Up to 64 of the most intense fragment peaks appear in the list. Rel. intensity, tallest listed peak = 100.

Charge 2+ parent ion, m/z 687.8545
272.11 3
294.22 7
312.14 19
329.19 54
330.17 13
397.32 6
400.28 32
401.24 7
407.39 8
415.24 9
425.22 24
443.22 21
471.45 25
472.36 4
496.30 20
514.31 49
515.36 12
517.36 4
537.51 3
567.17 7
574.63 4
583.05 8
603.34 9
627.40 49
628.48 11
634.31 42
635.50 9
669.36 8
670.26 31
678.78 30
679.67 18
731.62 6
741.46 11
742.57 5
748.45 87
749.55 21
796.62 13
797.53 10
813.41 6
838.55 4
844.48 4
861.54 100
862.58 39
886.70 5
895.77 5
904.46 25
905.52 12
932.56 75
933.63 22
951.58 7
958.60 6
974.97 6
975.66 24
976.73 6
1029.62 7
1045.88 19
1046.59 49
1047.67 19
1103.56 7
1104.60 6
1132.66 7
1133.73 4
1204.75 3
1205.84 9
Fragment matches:
272.11  y2
312.14  b3-H2O
329.19  y3
330.17  b3
400.28  y4
401.24  y4 isotope
415.24  a4
425.22  b4-H2O
443.22  b4
471.45  y5
472.36  y5 isotope
496.30  b5-H2O
514.31  b5
515.36  b5 isotope
627.40  b6
628.48  b6 isotope
634.31  y6
635.50  y6 isotope
678.78  parent-H2O²⁺
741.46  b7
742.57  b7 isotope
748.45  y7
749.55  y7 isotope
844.48  y8-NH3
861.54  y8
862.58  y8 isotope
904.46  b8
905.52  b8 isotope
932.56  y9
933.63  y9 isotope
958.60  b9-NH3
975.66  b9
976.73  b9 isotope
1029.62  b10-NH3
1046.59  b10
1047.67  b10 isotope
1103.56  b11
1104.60  b11 isotope
1132.66  y11
1133.73  y11 isotope
First choice: [+26.0157]-ESSLALNYAAGPR
Posterior probability: 0.90
Mods: an acetaldehyde adduct on the N-terminus | Theoretical neutral mass: 1373.6939 Da | Bonds covered: 10 of 12 | From protein: Nuclear receptor corepressor 2 (NCOR2, Q9Y618) | Order not fixed by the main ion series: E1-S2, P12-R13

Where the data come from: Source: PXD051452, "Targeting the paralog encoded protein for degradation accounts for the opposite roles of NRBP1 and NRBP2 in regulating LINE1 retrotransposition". Sample origin: Homo sapiens. Sample details: strain: MCF-7; material: cells; extract: immunoprecipitate, in-gel trypsin digest. Digestion enzyme: trypsin. Fragment tolerance: 0.5 m/z.